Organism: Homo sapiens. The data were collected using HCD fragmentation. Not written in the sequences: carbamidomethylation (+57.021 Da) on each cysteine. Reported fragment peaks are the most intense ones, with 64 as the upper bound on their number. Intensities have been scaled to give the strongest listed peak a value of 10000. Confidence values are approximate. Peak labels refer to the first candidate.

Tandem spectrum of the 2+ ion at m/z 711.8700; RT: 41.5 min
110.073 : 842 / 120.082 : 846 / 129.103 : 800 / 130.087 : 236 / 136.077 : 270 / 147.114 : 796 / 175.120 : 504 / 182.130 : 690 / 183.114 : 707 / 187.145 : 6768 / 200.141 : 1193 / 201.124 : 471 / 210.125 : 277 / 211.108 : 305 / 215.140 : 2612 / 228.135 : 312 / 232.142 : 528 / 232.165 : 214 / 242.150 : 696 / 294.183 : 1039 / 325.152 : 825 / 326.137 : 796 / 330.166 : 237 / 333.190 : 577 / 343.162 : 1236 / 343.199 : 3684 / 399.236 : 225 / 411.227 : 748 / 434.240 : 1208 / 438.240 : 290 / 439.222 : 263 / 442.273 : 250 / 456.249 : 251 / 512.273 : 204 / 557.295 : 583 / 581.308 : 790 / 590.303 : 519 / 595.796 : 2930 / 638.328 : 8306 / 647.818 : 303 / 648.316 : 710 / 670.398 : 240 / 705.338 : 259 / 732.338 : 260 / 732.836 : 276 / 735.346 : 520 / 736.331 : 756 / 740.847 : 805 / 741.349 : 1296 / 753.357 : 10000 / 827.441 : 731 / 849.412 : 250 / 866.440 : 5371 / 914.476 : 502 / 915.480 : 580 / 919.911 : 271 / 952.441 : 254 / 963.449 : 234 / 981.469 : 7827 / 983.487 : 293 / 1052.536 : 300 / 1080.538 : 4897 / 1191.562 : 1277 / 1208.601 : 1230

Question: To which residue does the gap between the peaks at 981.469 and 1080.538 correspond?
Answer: Gap 99.069: valine (V), residue mass 99.068.

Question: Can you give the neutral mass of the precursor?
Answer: 1421.725 Da, obtained as 2 × (m/z − 1.00728).

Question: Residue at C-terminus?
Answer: Arginine (R)

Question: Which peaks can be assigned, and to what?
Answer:
- y1 +R, 175.120
- y2 +G, 232.142
- y3 +T, 333.190
- y4 +T, 434.240
- y5 +F, 581.308
- y6 +G, 638.328
- y7 +N[Deamidated], 753.357
- y8 +I, 866.440
- y9 +D, 981.469
- y10 +V, 1080.538
- y11 +Q, 1208.601
- b2 +TL, 215.140
- b3 +Q, 343.199
- b4 +V, 442.273
- b5 +D, 557.295
- y7-H2O, 735.346
- y7-NH3, 736.331
- y8-NH3, 849.412
- y9-H2O, 963.449
- y11-NH3, 1191.562
- y11-H2O^2, 595.796
- a2, 187.145
- internal-QV-CO, 200.141
- internal-QV, 228.135
- internal-LQ, 242.150
- internal-QVD, 343.162
- internal-LQVD, 456.249
- imm F, 120.082

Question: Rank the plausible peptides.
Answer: {"TLQVDIN[Deamidated]GFTTGR": "99%"}